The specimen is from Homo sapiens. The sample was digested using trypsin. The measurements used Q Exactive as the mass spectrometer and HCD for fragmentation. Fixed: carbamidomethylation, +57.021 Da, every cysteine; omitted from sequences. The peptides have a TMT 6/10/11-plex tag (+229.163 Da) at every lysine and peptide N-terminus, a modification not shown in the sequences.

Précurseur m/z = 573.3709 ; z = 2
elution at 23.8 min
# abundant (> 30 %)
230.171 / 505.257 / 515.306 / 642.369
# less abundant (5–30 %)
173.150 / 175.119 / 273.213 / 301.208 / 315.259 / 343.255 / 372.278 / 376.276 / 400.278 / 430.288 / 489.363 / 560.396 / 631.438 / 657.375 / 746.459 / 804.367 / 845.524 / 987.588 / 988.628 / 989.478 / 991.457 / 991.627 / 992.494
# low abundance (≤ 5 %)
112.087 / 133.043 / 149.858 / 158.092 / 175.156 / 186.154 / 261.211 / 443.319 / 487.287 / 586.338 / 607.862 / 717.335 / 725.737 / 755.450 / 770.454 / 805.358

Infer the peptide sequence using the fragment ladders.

With m/z 573.3709 and charge 2+, the precursor has a neutral mass of 1144.727 Da.

In the y series, reading runs from the C-terminus and begins at water plus a proton (19.018):
y1 376.276: +357.258 = K(+229.16)
y2 489.363: +113.087 = L/I
y3 560.396: +71.033 = A
y4 631.438: +71.042 = A
y5 746.459: +115.021 = D
y6 845.524: +99.065 = V
From the end of the y ladder to the whole peptide (MH+): 300.21 = A with the terminal +229.16

b-ion series, N-terminus onward, starting at 1.007 (a proton):
b1 301.208: +300.201 = A with the terminal +229.16
b2 400.278: +99.070 = V
b3 515.306: +115.028 = D
b4 586.338: +71.032 = A
b5 657.375: +71.037 = A
b6 770.454: +113.079 = L/I
Delta mass, final b ion to full peptide (MH+ minus water): 357.27 = K(+229.16)

Record: peptide AVDAALK, matched; mass 1144.722 Da, calculated. Telling L from I takes more than these masses.

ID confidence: firm
Ion assignments:
230.171 → cleaved tag
273.213 → a1
301.208 → b1
372.278 → a2
376.276 → y1
400.278 → b2
489.363 → y2
515.306 → b3
560.396 → y3
586.338 → b4
631.438 → y4
657.375 → b5
746.459 → y5
770.454 → b6
845.524 → y6